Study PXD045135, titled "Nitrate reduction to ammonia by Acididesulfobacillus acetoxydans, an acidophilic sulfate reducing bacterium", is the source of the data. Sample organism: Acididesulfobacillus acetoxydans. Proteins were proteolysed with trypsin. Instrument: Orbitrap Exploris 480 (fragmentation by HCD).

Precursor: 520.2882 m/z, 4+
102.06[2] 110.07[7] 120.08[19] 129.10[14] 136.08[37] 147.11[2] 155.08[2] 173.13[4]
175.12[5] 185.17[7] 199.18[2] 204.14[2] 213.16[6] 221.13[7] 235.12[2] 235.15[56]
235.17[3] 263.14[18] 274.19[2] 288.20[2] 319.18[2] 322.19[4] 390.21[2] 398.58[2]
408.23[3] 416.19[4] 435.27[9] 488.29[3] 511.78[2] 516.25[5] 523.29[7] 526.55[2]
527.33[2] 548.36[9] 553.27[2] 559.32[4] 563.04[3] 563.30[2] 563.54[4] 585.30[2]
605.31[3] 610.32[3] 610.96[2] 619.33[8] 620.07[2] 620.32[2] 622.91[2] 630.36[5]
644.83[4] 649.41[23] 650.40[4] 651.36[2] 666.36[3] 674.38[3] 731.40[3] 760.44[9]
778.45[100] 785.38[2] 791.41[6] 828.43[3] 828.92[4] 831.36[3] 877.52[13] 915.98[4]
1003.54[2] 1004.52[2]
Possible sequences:
  LVLPGFVDPHTHVLYAGSR: confident
Elemental formula: C97H148N26O25 | Calculated mass: 2077.1109 Da | Precursor error: +6.2 ppm | Bond coverage: 9 of 18 | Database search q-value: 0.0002 | Protein: Imidazolonepropionase (hutI, A0A8S0X3M5) | Taxon: Acididesulfobacillus acetoxydans
Peak identities: y_1 at 175.12; y_3 at 319.18; y_4 at 390.21; y_5 at 553.27; y_6 at 666.36; y_9 at 1003.54; y_11^2+ at 619.33; y_15^2+ at 828.43; b_2 at 213.16; y_11-H2O^2+ at 610.32; y_14-NH3^2+ at 791.41; a_2 at 185.17; int. PGFVD at 516.25; immonium H at 110.07; immonium F at 120.08; immonium Y at 136.08
Apparently also in the isolation window: YVETLIFR (2+), giving b_2 at 263.14; y_3 at 435.27; y_5 at 649.41; y_6 at 778.45; y_7 at 877.52